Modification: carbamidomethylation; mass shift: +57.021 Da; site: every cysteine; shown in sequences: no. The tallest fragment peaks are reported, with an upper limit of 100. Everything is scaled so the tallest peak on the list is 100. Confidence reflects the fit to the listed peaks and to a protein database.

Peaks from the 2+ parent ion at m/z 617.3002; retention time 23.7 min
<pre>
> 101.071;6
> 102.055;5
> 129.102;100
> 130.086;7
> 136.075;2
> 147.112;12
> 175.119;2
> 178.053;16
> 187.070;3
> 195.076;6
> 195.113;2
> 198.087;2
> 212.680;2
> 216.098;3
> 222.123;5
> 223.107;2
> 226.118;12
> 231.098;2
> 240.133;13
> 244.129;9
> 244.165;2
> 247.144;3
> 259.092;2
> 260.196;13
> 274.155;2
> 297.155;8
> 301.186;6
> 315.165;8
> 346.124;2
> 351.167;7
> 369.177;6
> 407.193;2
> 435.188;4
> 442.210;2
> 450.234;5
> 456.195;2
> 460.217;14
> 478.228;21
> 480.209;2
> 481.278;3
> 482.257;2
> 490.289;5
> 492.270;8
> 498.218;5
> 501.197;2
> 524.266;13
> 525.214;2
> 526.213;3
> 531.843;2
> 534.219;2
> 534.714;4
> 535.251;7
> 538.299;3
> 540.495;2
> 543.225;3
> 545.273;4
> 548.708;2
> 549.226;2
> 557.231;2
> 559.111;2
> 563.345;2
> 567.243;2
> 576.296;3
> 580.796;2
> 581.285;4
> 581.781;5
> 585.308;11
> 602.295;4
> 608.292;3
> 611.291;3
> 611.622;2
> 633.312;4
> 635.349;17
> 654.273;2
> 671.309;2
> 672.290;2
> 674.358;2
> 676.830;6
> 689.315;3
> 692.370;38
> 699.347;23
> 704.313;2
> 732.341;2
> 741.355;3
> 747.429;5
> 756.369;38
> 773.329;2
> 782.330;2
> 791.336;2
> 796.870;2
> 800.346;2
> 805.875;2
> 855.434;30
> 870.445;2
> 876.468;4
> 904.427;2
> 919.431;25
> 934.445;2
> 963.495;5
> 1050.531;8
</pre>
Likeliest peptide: ADKYGPGPM[+15.9949]GPK (confidence 0.99)
Modifications: oxidation on M9; Chemical formula: C54H84N14O17S; Calculated monoisotopic mass: 1232.5860 Da; Precursor mass error: -0.1 ppm; Share of listed intensity explained: 63%; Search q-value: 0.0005; Precursor neutral mass: 1232.586 Da
What each peak is:
147.112  y1
244.165  y2
301.186  y3
545.273  y5
602.295  y6
699.347  y7
756.369  y8
919.431  y9
460.217  y9^2
524.266  y10^2
581.781  y11^2
187.070  b2
315.165  b3
478.228  b4
535.251  b5
129.102  y1-H2O
130.086  y1-NH3
481.278  y5-CH4SO
538.299  y6-CH4SO
635.349  y7-CH4SO
692.370  y8-CH4SO
855.434  y9-CH4SO
492.270  y10-CH4SO^2
297.155  b3-H2O
671.309  b7-H2O
672.290  b7-NH3
450.234  a4
585.308  precursor-CH4SO^2
608.292  precursor-H2O^2
407.193  DKY internal
456.195  PGPM[+15.9949]G internal
136.075  Imm-Y

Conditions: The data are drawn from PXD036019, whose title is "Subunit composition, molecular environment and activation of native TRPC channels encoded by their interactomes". Organisms in this study: Mus musculus and Rattus norvegicus. Sample conditions: material: brain plasma membrane-enriched fraction; genotype: TRPC1 knockout; treatment: affinity purification with anti-TRPC1 antibodies (1A+1B); extract: solubilised in ComplexioLyte CL-91. Cleaved with trypsin.